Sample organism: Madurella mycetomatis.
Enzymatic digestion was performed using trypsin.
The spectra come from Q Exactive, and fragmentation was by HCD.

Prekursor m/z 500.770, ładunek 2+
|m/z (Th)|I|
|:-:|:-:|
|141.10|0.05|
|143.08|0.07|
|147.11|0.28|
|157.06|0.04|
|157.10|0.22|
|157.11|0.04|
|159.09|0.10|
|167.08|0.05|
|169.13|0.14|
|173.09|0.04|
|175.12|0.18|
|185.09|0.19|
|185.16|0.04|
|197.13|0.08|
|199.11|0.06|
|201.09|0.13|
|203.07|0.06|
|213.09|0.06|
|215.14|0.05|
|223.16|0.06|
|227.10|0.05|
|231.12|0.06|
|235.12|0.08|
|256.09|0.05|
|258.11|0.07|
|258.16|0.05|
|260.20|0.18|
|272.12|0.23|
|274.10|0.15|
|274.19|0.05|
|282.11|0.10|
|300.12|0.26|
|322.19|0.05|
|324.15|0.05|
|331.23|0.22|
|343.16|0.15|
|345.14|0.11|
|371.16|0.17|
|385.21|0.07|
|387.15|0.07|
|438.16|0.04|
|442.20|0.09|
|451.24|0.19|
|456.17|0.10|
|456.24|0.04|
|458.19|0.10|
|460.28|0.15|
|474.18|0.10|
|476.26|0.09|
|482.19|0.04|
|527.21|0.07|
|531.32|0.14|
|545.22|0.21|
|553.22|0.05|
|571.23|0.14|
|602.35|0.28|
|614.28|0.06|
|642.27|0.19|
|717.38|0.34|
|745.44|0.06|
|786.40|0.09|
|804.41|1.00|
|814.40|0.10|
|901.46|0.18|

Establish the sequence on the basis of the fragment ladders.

For precursor m/z 500.770 and charge 2+: neutral mass 999.525 Da.

y-ion ladder, read starting at the C-terminus, from H2O plus a proton (19.018):
y1 147.11: +128.09 = K
y2 260.20: +113.09 = L/I
y3 331.23: +71.03 = A
y4 460.28: +129.05 = E
y5 531.32: +71.04 = A
y6 602.35: +71.03 = A
y7 717.38: +115.03 = D
y8 804.41: +87.03 = S
y9 901.46: +97.05 = P
From the last y ion to the whole peptide (MH+): 99.07 = V

This spectrum was matched to VPSDAAEALK, which has a computed mass of 999.524 Da. Telling L from I takes more than these masses.

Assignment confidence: almost certain, 99%
Fragment ions: internal AA at 143.08, y1+ at 147.11, internal PS-CO at 157.10, internal PS-H2O at 167.08, a2+ at 169.13, internal AE-CO at 173.09, internal PS at 185.09, b2+ at 197.13, internal AE at 201.09, internal SD at 203.07, internal SDA-H2O at 256.09, y2+ at 260.20, internal AAE at 272.12, internal SDA at 274.10, internal PSD-H2O at 282.11, internal PSD at 300.12, y3+ at 331.23, internal AAEA at 343.16, internal SDAA at 345.14, internal PSDA at 371.16, internal DAAE at 387.15, internal PSDAA at 442.20, y9++ at 451.24, y4+ at 460.28, y5+ at 531.32, internal PSDAAE at 571.23, y6+ at 602.35, y7+ at 717.38, y8-H2O+ at 786.40, y8+ at 804.41, y9+ at 901.46